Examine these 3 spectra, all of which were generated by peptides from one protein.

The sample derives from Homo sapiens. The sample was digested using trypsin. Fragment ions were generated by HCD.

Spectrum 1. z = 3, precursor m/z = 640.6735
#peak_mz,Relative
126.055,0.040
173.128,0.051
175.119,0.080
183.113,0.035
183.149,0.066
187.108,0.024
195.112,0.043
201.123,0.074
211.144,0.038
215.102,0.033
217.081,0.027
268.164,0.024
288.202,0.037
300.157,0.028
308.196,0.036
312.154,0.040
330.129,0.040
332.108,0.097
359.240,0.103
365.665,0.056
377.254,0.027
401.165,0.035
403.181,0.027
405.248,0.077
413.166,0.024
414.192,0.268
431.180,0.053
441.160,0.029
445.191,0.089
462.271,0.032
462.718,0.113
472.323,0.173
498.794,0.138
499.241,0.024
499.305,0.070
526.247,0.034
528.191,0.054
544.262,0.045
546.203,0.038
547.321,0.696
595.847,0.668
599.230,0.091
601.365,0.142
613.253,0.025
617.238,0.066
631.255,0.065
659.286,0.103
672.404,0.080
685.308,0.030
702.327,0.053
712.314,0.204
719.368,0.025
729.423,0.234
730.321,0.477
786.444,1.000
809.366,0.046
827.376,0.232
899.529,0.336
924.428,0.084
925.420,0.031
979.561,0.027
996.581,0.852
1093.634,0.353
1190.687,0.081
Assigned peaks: 786.444 is y8 | 996.581 is y10 | 547.321 is y11²⁺ | 595.847 is y12²⁺ | 730.321 is b7 | 1093.634 is y11 | 899.529 is y9 | 729.423 is y7 | 827.376 is b8 | 712.314 is b7-H2O | 472.323 is y4 | 601.365 is y5 | 498.794 is y10²⁺ | 359.240 is y3 | 659.286 is b6 | 332.108 is internal SED | 445.191 is b4 | 924.428 is b9 | 1190.687 is y12 | 672.404 is y6 | 175.119 is y1 | 405.248 is internal PPPL | 201.123 is b2 | 183.149 is internal PL-CO | 431.180 is internal SEDV | 702.327 is a7 | 173.128 is a2 | 809.366 is b8-H2O | 544.262 is b5 | 195.112 is internal PP | 330.129 is internal DVD | 312.154 is b3-H2O | 211.144 is internal PL | 288.202 is y2 | 308.196 is internal PPL | 183.113 is b2-H2O | 401.165 is internal DVDA | 526.247 is b5-H2O | 215.102 is internal DV | 462.271 is internal PPPLG | 979.561 is y10-NH3 | 217.081 is internal SE | 187.108 is internal DV-CO | 268.164 is internal PLG
Call: LSEDVDAPPPLGGAELALR (near certain, 99%)

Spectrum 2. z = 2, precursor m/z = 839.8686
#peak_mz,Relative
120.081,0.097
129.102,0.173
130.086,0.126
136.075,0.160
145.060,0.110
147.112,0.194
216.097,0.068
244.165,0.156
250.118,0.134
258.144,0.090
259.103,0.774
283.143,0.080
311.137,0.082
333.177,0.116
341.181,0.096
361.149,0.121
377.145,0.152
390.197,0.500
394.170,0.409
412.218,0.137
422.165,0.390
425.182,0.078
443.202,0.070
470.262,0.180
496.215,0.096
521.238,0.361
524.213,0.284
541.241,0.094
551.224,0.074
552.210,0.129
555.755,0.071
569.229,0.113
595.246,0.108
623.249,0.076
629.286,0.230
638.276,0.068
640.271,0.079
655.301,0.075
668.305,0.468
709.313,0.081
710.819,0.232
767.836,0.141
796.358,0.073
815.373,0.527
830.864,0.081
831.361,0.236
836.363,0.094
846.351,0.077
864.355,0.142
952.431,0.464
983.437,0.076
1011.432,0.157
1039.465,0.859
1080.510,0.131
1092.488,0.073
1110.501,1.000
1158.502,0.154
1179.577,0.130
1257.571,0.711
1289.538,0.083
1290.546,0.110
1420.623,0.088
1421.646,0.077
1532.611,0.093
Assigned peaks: 1110.501 is y10 | 1039.465 is y9 | 259.103 is b3 | 1257.571 is y11 | 815.373 is y7 | 390.197 is y4 | 668.305 is y6 | 952.431 is y8 | 394.170 is a4 | 422.165 is b4 | 521.238 is y5 | 831.361 is precursor-NH3²⁺ | 710.819 is y12²⁺ | 629.286 is y11²⁺ | 147.112 is y1 | 129.102 is y1-H2O | 136.075 is immonium Y | 1011.432 is b9 | 1158.502 is b10 | 864.355 is b8 | 767.836 is y13²⁺ | 552.210 is b5-NH3 | 130.086 is y1-NH3 | 333.177 is y3 | 569.229 is b5 | 1290.546 is b11 iso1 | 145.060 is b2 | 120.081 is immonium F | 496.215 is internal NYFA | 541.241 is a5 | 836.363 is a8 | 1532.611 is b14 | 258.144 is y2-H2O | 1420.623 is y12 | 1289.538 is b11 | 311.137 is internal YF | 830.864 is precursor-H2O²⁺ | 283.143 is internal YF-CO | 640.271 is b6 | 425.182 is internal NYF | 846.351 is b8-H2O | 623.249 is b6-NH3 | 983.437 is a9 | 551.224 is b5-H2O | 796.358 is y14²⁺ | 1092.488 is y10-H2O | 555.755 is y10²⁺ | 443.202 is internal FASH
Call: SGNYFASHFFMGGEK (near certain, 99%)

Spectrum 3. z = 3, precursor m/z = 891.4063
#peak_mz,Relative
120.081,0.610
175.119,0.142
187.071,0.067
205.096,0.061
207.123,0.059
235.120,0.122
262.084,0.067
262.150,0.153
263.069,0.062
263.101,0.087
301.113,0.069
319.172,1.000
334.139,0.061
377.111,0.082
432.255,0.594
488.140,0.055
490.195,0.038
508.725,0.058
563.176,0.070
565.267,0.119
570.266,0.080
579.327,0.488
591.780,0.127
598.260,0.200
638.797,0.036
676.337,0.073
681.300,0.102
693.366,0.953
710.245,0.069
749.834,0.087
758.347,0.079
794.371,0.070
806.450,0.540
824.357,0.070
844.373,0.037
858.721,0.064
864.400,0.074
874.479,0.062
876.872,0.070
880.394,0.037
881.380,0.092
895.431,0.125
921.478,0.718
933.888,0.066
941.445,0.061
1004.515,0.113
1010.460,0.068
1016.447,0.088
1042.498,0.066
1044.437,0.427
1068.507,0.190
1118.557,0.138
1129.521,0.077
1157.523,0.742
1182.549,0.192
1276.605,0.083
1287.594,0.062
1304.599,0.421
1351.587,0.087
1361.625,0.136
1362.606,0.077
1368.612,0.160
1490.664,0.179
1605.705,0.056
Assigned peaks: 319.172 is y3 | 693.366 is y6 | 1157.523 is b10 | 921.478 is y8 | 120.081 is immonium F | 432.255 is y4 | 806.450 is y7 | 579.327 is y5 | 1044.437 is b9 | 1304.599 is b11 | 598.260 is b5 | 1182.549 is y10 | 1068.507 is y9 | 1490.664 is b13 | 1368.612 is y12 | 262.150 is y2 | 175.119 is y1 | 1118.557 is y10-CH4SO | 1361.625 is b12 | 591.780 is y10²⁺ | 235.120 is internal PH | 1004.515 is y9-CH4SO | 681.300 is b12²⁺ | 881.380 is b8 | 1016.447 is a9 | 263.101 is b2 | 749.834 is y13-NH3²⁺ | 1351.587 is y12-NH3 | 1276.605 is a11 | 377.111 is internal NM(+15.99)D | 570.266 is b10-H2O²⁺ | 758.347 is y13²⁺ | 1129.521 is a10 | 676.337 is y6-NH3 | 824.357 is b7 | 301.113 is internal GEN | 262.084 is internal NM(+15.99) | 187.071 is internal EG | 933.888 is b16²⁺ | 263.069 is internal M(+15.99)D | 334.139 is internal FGE | 205.096 is internal FG | 207.123 is internal PH-CO | 490.195 is internal NM(+15.99)DL
Call: FDTPHPEGYLFGENM(+15.99)DLNFLGSR (near certain, 99%)

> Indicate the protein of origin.
E3 ubiquitin-protein ligase MGRN1 (MGRN1, O60291).

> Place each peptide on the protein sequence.
SGNYFASHFFMGGEK (29-43), FDTPHPEGYLFGENMDLNFLGSR (44-66), LSEDVDAPPPLGGAELALR (470-488).

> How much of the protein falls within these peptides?
Covered: 57 of 552 residues = 10%.